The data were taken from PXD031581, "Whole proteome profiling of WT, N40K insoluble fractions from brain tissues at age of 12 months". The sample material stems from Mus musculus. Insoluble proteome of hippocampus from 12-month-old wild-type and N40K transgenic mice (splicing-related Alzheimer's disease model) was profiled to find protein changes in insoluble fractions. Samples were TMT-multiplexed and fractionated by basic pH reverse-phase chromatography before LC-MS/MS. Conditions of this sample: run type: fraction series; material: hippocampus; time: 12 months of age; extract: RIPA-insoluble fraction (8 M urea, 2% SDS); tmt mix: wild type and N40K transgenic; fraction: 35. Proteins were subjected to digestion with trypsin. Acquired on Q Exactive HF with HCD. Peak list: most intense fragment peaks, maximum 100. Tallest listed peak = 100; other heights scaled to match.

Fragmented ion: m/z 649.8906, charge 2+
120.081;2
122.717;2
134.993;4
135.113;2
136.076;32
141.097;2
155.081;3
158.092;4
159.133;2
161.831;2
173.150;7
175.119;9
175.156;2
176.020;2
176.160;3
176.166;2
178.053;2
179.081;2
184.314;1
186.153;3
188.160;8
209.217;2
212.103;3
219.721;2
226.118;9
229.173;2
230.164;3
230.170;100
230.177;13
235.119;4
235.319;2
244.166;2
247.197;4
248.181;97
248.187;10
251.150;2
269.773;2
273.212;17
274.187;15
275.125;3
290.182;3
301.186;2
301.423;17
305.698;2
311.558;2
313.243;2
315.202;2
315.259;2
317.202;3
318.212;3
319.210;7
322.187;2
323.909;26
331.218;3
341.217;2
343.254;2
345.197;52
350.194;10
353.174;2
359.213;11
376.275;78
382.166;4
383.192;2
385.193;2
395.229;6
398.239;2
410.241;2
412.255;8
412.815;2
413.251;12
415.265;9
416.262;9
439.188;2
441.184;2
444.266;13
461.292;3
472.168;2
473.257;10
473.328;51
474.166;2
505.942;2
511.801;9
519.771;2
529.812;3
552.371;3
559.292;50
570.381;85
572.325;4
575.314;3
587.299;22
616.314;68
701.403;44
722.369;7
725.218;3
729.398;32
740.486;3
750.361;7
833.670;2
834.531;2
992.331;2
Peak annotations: 230.170: tag ion | 570.381: y3 | 376.275: y1 | 616.314: b4 | 345.197: b1 | 473.328: y2 | 559.292: b3 | 701.403: a5 | 729.398: b5 | 444.266: b2 | 552.371: y3-H2O | 740.486: y5 | 317.202: a1 | 383.192: internal DGLP
Sequences that fit: {"[TMT6plex]-DVDGLPPK[TMT6plex]": "very strong, 99%"}
Mods: a TMT 6/10/11-plex tag on the N-terminus and a TMT 6/10/11-plex tag on K8 | Molecular formula: C53[13C]8H101N11[15N]2O17 | Intensity explained: 52% | Bond coverage: 7 of 7 | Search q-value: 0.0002